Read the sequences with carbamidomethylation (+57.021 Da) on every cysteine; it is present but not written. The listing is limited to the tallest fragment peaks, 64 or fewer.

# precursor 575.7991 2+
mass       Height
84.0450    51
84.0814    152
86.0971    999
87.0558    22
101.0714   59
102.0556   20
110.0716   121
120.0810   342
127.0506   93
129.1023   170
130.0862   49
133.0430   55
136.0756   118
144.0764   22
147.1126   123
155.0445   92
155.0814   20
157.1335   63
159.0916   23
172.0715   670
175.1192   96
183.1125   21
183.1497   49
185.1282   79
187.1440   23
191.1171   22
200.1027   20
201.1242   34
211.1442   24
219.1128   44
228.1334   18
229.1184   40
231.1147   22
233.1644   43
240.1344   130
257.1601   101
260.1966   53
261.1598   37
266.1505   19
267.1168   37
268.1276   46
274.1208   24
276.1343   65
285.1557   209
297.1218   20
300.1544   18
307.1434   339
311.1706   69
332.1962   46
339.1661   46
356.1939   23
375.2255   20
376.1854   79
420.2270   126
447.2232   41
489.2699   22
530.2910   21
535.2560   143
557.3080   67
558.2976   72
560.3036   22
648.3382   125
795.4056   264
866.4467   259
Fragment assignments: y1 +K (147.1126); y2 +C (307.1434); y3 +L (420.2270); y4 +D (535.2560); y5 +L (648.3382); y6 +F (795.4056); y7 +A (866.4467); b2 +GN (172.0715); b3 +I (285.1557); b4 +A (356.1939); y1-H2O (129.1023); y1-NH3 (130.0862); b2-NH3 (155.0445); b3-NH3 (268.1276); b4-NH3 (339.1661); a2 (144.0764); a3 (257.1601); int(IA-CO) (157.1335); int(IA) (185.1282); int(AF-CO) (191.1171); int(LD-CO) (201.1242); int(AF) (219.1128); int(NI) (228.1334); int(LD) (229.1184); int(FL-CO) (233.1644); int(FL) (261.1598); int(LC) (274.1208); int(IAF) (332.1962); int(FLD) (376.1854); int(AFLD) (447.2232); int(FLDL) (489.2699); Imm-K-NH3 (84.0814); Imm-L/I (86.0971); Imm-N (87.0558); Imm-F (120.0810); Imm-C(cam) (133.0430)
Potential peptides:
* GNIAFLDLCK	very high, 99%
Modifications: only the fixed ones
Formula: C51H83N13O15S
Theoretical neutral mass: 1149.5852 Da
Matched intensity: 78%
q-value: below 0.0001
Organism: Myxococcus xanthus
Measured neutral mass: 1149.584 Da

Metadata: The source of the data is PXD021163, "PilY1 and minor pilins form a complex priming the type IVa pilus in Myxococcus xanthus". The biological source of the sample is Myxococcus xanthus DK 1622. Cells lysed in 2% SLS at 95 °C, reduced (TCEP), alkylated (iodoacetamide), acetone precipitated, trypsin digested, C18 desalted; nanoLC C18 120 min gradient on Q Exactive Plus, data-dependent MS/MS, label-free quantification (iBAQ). Digestion of the proteins employed trypsin.